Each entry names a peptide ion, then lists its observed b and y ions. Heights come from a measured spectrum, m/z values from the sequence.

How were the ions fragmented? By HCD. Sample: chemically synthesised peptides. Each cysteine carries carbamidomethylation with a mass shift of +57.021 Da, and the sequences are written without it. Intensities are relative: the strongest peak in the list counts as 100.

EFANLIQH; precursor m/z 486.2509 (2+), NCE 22
peak 156.0768 63 (y1);
peak 277.1183 23 (b2);
peak 284.1353 43 (y2);
peak 312.6768 9 (y5²⁺);
peak 348.1954 21 (y6²⁺);
peak 397.2194 100 (y3);
peak 421.7296 7 (y7²⁺);
peak 510.3035 56 (y4);
peak 575.2824 5 (b5);
peak 624.3464 58 (y5);
peak 695.3835 77 (y6)

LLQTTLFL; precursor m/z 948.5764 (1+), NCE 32
peak 227.1754 76 (b2);
peak 279.1703 56 (y2);
peak 355.2340 100 (b3);
peak 392.2544 9 (y3);
peak 456.2816 36 (b4);
peak 557.3293 48 (b5);
peak 670.4134 18 (b6);
peak 817.4818 11 (b7)

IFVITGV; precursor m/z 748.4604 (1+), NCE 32
peak 175.1077 4 (y2);
peak 261.1598 100 (b2);
peak 276.1554 16 (y3);
peak 360.2282 73 (b3);
peak 389.2395 6 (y4);
peak 473.3122 5 (b4);
peak 488.3079 1 (y5);
peak 574.3599 4 (b5);
peak 631.3813 2 (b6)

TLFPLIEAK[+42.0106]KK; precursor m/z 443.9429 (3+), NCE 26
peak 147.1128 2 (y1);
peak 215.1390 22 (b2);
peak 275.2078 1 (y2);
peak 362.2074 1 (b3);
peak 379.7422 1 (y6²⁺);
peak 436.2842 5 (y7²⁺);
peak 445.3133 2 (y3);
peak 484.8106 76 (y8²⁺);
peak 516.3504 5 (y4);
peak 558.3448 100 (y9²⁺);
peak 614.8868 4 (y10²⁺);
peak 645.3930 12 (y5);
peak 758.4771 15 (y6);
peak 871.5612 11 (y7);
peak 968.6139 4 (y8)

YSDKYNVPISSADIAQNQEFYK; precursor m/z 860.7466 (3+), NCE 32
peak 147.1128 15 (y1);
peak 251.1026 5 (b2);
peak 310.1761 23 (y2);
peak 366.1296 3 (b3);
peak 386.1690 1 (b6²⁺);
peak 435.7032 5 (b7²⁺);
peak 457.2445 23 (y3);
peak 478.7273 1 (y7²⁺);
peak 484.2296 14 (b8²⁺);
peak 494.2245 7 (b4);
peak 514.2458 2 (y8²⁺);
peak 540.7717 3 (b9²⁺);
peak 570.7878 2 (y9²⁺);
peak 584.2877 2 (b10²⁺);
peak 586.2871 17 (y4);
peak 628.3013 1 (y10²⁺);
peak 657.2878 9 (b5);
peak 707.3359 13 (y12²⁺);
peak 714.3457 10 (y5);
peak 720.8357 3 (b13²⁺);
peak 771.3308 17 (b6);
peak 777.3777 1 (b14²⁺);
peak 828.3887 33 (y6);
peak 855.9203 3 (y15²⁺);
peak 870.3992 100 (b7);
peak 956.4472 28 (y7);
peak 967.4520 4 (b8);
peak 1027.4844 69 (y8);
peak 1062.4977 1 (b19²⁺);
peak 1080.5360 16 (b9);
peak 1140.5684 15 (y9);
peak 1167.5681 3 (b10);
peak 1255.5953 25 (y10);
peak 1325.6372 2 (b12);
peak 1326.6324 7 (y11);
peak 1413.6644 6 (y12);
peak 1440.6642 9 (b13);
peak 1500.6965 9 (y13)

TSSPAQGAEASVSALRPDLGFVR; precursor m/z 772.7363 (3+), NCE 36
peak 175.1190 23 (y1);
peak 189.0870 4 (b2);
peak 274.1874 2 (y2);
peak 276.1190 1 (b3);
peak 444.2089 2 (b5);
peak 478.2773 2 (y4);
peak 572.3353 2 (y10²⁺);
peak 591.3613 55 (y5);
peak 615.8513 9 (y11²⁺);
peak 665.3855 5 (y12²⁺);
peak 708.9016 18 (y13²⁺);
peak 744.4201 28 (y14²⁺);
peak 803.4410 15 (y7);
peak 808.9414 29 (y15²⁺);
peak 844.4600 22 (y16²⁺);
peak 872.9706 100 (y17²⁺);
peak 936.9999 44 (y18²⁺);
peak 972.5185 43 (y19²⁺);
peak 1021.0449 23 (y20²⁺);
peak 1064.5609 6 (y21²⁺)

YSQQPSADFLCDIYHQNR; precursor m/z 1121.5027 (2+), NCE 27
peak 175.1190 14 (y1);
peak 289.1619 11 (y2);
peak 379.1612 9 (b3);
peak 417.2205 24 (y3);
peak 507.2198 37 (b4);
peak 554.2794 31 (y4);
peak 717.3427 27 (y5);
peak 830.4268 28 (y6);
peak 868.3965 100 (y14²⁺);
peak 877.3687 14 (b8);
peak 932.4258 23 (y15²⁺);
peak 945.4537 11 (y7);
peak 996.4551 14 (y16²⁺);
peak 1039.9711 12 (y17²⁺);
peak 1105.4844 34 (y8);
peak 1218.5684 15 (y9);
peak 1365.6368 35 (y10);
peak 1480.6638 22 (y11);
peak 1551.7009 15 (y12);
peak 1638.7329 11 (y13);
peak 1735.7856 95 (y14);
peak 1863.8442 9 (y15);
peak 1953.8436 9 (b16)

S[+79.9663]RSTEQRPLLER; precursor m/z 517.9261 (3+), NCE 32
peak 175.1190 31 (y1);
peak 304.1616 2 (y2);
peak 314.1949 8 (y5²⁺);
peak 392.2454 1 (y6²⁺);
peak 417.2456 6 (y3);
peak 456.2747 100 (y7²⁺);
peak 520.7960 3 (y8²⁺);
peak 530.3297 4 (y4);
peak 571.3198 6 (y9²⁺);
peak 614.8359 28 (y10²⁺);
peak 627.3824 48 (y5);
peak 641.2291 3 (b5);
peak 689.3298 2 (b11²⁺)

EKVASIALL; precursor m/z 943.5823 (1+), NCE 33
peak 258.1448 100 (b2);
peak 357.2133 89 (b3);
peak 428.2504 65 (b4);
peak 515.2824 33 (b5);
peak 628.3665 48 (b6);
peak 699.4036 78 (b7);
peak 812.4876 45 (b8)

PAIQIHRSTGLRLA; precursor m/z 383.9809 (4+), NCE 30
peak 169.0972 18 (b2);
peak 203.1390 1 (y2);
peak 272.8328 2 (b7³⁺);
peak 282.1812 10 (b3);
peak 337.5333 7 (y9³⁺);
peak 359.2401 7 (y3);
peak 375.2280 2 (y10³⁺);
peak 392.2279 1 (b11³⁺);
peak 410.2398 11 (b4);
peak 417.9142 2 (y11³⁺);
peak 437.2669 19 (y8²⁺);
peak 444.2616 5 (b12³⁺);
peak 455.6089 8 (y12³⁺);
peak 472.3242 5 (y4);
peak 479.2879 10 (y13³⁺);
peak 505.7963 73 (y9²⁺);
peak 529.3456 11 (y5);
peak 562.3384 55 (y10²⁺);
peak 626.3677 100 (y11²⁺);
peak 630.3933 3 (y6);
peak 665.8887 1 (b12²⁺);
peak 682.9097 4 (y12²⁺);
peak 717.4254 6 (y7);
peak 718.4282 2 (y13²⁺)

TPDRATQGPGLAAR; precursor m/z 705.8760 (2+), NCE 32
peak 175.1190 29 (y1);
peak 199.1077 2 (b2);
peak 246.1561 2 (y2);
peak 470.2358 4 (b4);
peak 491.2411 4 (b10²⁺);
peak 547.7831 4 (b11²⁺);
peak 549.3123 100 (y11²⁺);
peak 584.3515 8 (y6);
peak 606.8258 22 (y12²⁺);
peak 641.3729 18 (y7);
peak 655.3522 8 (y13²⁺);
peak 769.4315 8 (y8);
peak 770.3792 6 (b7);
peak 827.4006 4 (b8);
peak 870.4792 14 (y9);
peak 941.5163 20 (y10);
peak 981.4749 4 (b10);
peak 1094.5588 4 (b11);
peak 1165.5961 6 (b12);
peak 1236.6332 10 (b13)

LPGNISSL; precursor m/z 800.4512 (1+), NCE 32
peak 132.1019 2 (y1);
peak 211.1441 10 (b2);
peak 268.1656 5 (b3);
peak 382.2085 100 (b4);
peak 495.2926 32 (b5);
peak 582.3246 7 (b6);
peak 669.3566 8 (b7);
peak 687.3672 49 (y7)